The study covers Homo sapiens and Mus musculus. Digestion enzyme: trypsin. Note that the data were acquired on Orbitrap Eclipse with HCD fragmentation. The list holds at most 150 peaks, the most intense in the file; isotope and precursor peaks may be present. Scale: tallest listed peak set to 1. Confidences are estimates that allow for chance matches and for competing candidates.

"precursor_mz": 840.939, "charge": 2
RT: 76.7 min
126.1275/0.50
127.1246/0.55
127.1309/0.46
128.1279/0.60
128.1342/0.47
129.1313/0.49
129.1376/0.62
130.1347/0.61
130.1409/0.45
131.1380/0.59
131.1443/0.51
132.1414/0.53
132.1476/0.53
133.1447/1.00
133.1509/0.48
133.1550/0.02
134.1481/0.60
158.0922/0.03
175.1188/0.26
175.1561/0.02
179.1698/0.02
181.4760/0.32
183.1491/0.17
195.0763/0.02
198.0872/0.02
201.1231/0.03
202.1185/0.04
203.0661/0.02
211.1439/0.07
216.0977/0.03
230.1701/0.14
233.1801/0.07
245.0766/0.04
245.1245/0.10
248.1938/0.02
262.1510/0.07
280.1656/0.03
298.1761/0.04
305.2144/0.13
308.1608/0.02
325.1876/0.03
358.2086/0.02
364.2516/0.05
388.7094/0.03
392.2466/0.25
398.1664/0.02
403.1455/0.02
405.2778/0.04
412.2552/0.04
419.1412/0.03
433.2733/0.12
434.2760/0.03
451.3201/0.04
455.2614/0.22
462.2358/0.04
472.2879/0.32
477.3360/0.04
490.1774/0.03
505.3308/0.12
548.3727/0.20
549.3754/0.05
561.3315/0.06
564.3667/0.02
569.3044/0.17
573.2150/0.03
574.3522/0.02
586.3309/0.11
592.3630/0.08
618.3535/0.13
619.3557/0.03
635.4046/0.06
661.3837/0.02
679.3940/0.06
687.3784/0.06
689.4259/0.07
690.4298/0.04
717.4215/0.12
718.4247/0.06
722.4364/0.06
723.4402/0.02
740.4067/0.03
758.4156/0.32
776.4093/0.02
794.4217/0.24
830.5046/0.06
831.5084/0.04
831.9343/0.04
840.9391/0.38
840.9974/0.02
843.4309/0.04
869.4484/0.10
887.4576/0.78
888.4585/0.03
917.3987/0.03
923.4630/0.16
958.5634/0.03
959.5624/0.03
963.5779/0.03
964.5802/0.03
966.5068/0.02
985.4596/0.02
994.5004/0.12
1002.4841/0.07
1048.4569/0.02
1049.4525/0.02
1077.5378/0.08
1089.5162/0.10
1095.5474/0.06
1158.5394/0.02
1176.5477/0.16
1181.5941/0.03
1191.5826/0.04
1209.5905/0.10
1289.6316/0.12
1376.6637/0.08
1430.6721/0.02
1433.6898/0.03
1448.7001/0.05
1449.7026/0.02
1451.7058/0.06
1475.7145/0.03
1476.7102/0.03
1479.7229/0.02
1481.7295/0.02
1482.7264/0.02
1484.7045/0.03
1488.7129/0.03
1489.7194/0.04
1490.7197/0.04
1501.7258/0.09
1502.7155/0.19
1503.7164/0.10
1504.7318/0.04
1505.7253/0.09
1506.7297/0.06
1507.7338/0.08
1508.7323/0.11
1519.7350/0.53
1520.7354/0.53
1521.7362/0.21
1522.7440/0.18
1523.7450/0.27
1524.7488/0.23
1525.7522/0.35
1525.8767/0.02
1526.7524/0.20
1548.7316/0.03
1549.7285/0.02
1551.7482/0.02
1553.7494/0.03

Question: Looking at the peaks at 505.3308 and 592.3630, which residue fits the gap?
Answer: A difference of 87.0322 is observed; it matches serine (S), residue mass 87.0320.

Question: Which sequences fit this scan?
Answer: [+304.2071]-SLSSDEATNPISR
Probability correct: 99%

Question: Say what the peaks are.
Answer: y1 +R at 175.1188 | y2 +S at 262.1510 | y4 +PI at 472.2879 | y5 +N at 586.3309 | y6 +T at 687.3784 | y7 +A at 758.4156 | y8 +E at 887.4576 | y9 +D at 1002.4841 | y10 +S at 1089.5162 | y11 +S at 1176.5477 | y12 +L at 1289.6316 | b1 +[+304.2071]-S at 392.2466 | b2 +L at 505.3308 | b3 +S at 592.3630 | b4 +S at 679.3940 | b5 +D at 794.4217 | b6 +E at 923.4630 | b7 +A at 994.5004 | b8 +T at 1095.5474 | b9 +N at 1209.5905 | y1-NH3 at 158.0922 | y2-NH3 at 245.1245 | y3-NH3 at 358.2086 | y4-NH3 at 455.2614 | y5-NH3 at 569.3044 | y7-H2O at 740.4067 | y8-H2O at 869.4484 | y9-NH3 at 985.4596 | y11-H2O at 1158.5394 | b3-H2O at 574.3522 | b4-H2O at 661.3837 | b5-H2O at 776.4093 | b8-H2O at 1077.5378 | b9-H2O at 1191.5826 | a1 at 364.2516 | a2 at 477.3360 | a3 at 564.3667 | a7 at 966.5068 | a9 at 1181.5941 | precursor-H2O^2 at 831.9343 | precursor^2 at 840.9391 | int PI-CO at 183.1491 | int TN-H2O at 198.0872 | int LS at 201.1231 | int SD at 203.0661 | int PI at 211.1439 | int TN at 216.0977 | int DE at 245.0766 | int PIS-H2O at 280.1656 | int PIS at 298.1761 | int NPI at 325.1876 | int SDEA at 403.1455 | int SSDE at 419.1412 | tag ion at 305.2144 | reporter at 126.1275 | reporter at 127.1246 | reporter at 127.1309 | reporter at 128.1279 | reporter at 128.1342 | reporter at 129.1313 | reporter at 129.1376 | reporter at 130.1347 | reporter at 130.1409 | reporter at 131.1380 | reporter at 131.1443 | reporter at 132.1414 | reporter at 132.1476 | reporter at 133.1447 | reporter at 133.1509 | reporter at 133.1550 | reporter at 134.1481 | y8 isotope at 888.4585

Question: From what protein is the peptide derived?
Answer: FMR1-interacting protein NUFIP2 (Nufip2, Q5F2E7, Mus musculus), residues 111 to 123.

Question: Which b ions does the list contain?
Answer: b1, b2, b3, b4, b5, b6, b7, b8 and b9.